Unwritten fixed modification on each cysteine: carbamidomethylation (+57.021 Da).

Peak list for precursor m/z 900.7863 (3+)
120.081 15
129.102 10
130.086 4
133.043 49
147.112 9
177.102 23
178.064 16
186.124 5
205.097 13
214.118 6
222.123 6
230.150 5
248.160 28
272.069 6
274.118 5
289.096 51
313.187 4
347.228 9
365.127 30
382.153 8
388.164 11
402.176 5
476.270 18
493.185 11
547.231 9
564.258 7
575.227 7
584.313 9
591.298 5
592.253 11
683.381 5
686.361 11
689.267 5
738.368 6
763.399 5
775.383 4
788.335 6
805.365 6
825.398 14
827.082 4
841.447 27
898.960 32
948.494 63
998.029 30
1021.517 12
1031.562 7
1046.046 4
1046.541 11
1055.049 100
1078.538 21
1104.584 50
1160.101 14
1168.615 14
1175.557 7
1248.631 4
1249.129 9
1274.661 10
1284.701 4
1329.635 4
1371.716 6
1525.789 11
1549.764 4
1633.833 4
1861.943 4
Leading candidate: GFCQVNVVDRPGPPVGPVSFDEVTK
Conf.: high
Modifications: only the fixed ones
Calculated mass: 2699.3377 Da
Mass error: -0.2 ppm
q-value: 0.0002
Taxon: Homo sapiens
Identified fragments:
120.081 15 imm. F
129.102 10 y1-H2O
130.086 4 y1-NH3
133.043 49 imm. C(cam)
147.112 9 y1
177.102 23 a2
178.064 16 none
186.124 5 internal-VN-CO
205.097 13 b2
214.118 6 internal-VN
222.123 6 none
230.150 5 y2-H2O
248.160 28 y2
272.069 6 none
274.118 5 none
289.096 51 internal-CQ
313.187 4 internal-VNV
347.228 9 y3
365.127 30 b3
382.153 8 none
388.164 11 internal-CQV
402.176 5 none
476.270 18 y4
493.185 11 b4
547.231 9 none
564.258 7 a5
575.227 7 b5-NH3
584.313 9 none
591.298 5 y5
592.253 11 b5
683.381 5 none
686.361 11 y13^2
689.267 5 b6-NH3
738.368 6 y6
763.399 5 y15^2
775.383 4 none
788.335 6 b7-NH3
805.365 6 b7
825.398 14 y7
827.082 4 none
841.447 27 y16^2
898.960 32 y17^2
948.494 63 y18^2
998.029 30 y19^2
1021.517 12 y9
1031.562 7 none
1046.046 4 y20-H2O^2
1046.541 11 none
1055.049 100 y20^2
1078.538 21 y10
1104.584 50 y21^2
1160.101 14 y22-NH3^2
1168.615 14 y22^2
1175.557 7 b10
1248.631 4 y23^2
1249.129 9 y23^2 isotope
1274.661 10 y12
1284.701 4 none
1329.635 4 b12
1371.716 6 y13
1525.789 11 y15
1549.764 4 none
1633.833 4 none
1861.943 4 none

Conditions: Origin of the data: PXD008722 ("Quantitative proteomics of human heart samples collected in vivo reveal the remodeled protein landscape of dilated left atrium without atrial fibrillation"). Species: Homo sapiens. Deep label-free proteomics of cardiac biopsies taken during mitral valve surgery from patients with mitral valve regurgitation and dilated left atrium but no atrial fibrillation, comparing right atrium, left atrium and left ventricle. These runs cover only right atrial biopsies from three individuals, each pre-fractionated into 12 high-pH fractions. Recorded for this sample: material: right atrium biopsy; clinical group: mitral valve regurgitation; fraction: 11. Enzymatic digestion was performed using trypsin. Fragmentation: HCD; instrument: Q Exactive.